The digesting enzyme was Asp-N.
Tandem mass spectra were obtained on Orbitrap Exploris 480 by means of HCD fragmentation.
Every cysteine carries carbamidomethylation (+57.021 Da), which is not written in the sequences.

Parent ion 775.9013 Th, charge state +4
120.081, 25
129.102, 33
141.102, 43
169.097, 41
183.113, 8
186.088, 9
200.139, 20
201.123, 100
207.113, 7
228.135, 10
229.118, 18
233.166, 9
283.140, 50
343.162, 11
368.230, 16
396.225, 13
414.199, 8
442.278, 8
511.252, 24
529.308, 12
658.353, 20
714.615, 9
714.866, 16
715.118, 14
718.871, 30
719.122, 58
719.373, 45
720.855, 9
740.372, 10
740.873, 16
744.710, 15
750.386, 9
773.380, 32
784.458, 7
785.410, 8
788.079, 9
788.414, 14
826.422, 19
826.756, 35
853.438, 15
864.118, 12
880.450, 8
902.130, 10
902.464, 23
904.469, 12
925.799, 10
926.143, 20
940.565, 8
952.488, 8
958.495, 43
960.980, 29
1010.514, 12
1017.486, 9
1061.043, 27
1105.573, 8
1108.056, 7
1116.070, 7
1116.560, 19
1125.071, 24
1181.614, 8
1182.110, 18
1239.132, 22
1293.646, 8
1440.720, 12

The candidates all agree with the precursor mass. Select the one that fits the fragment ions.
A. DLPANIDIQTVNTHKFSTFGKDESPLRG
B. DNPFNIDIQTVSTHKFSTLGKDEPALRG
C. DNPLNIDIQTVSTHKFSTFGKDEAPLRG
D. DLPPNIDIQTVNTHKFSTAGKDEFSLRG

A. Matches among the b and y ions: 25 for A, 0 for B, 1 for C and 3 for D.

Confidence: near certain, 99%
Fragment matches: 442.278: y4, 529.308: y5, 658.353: y6, 773.380: y7, 958.495: y9, 1105.573: y10, 1293.646: y12, 1440.720: y13, 720.855: y13++, 853.438: y15++, 960.980: y17++, 1010.514: y18++, 1061.043: y19++, 1125.071: y20++, 750.386: y20+++, 1181.614: y21++, 788.079: y21+++, 1239.132: y22++, 826.422: y22+++, 864.118: y23+++, 902.130: y24+++, 925.799: y25+++, 718.871: y26++++, 229.118: b2, 511.252: b5, 904.469: b16++, 1116.070: y20-H2O++, 1116.560: y20-NH3++, 201.123: a2, 141.102: int(PA-CO), 169.097: int(PA), 186.088: int(AN), 200.139: int(NI-CO), 228.135: int(NI), 283.140: int(PAN), 343.162: int(NID), 396.225: int(LPAN), 414.199: int(ANID), 120.081: immonium F, 719.122: y26++++ isotope, 719.373: y26++++ 2nd isotope, 788.414: y21+++ isotope, 826.756: y22+++ isotope, 902.464: y24+++ isotope, 1182.110: y21++ isotope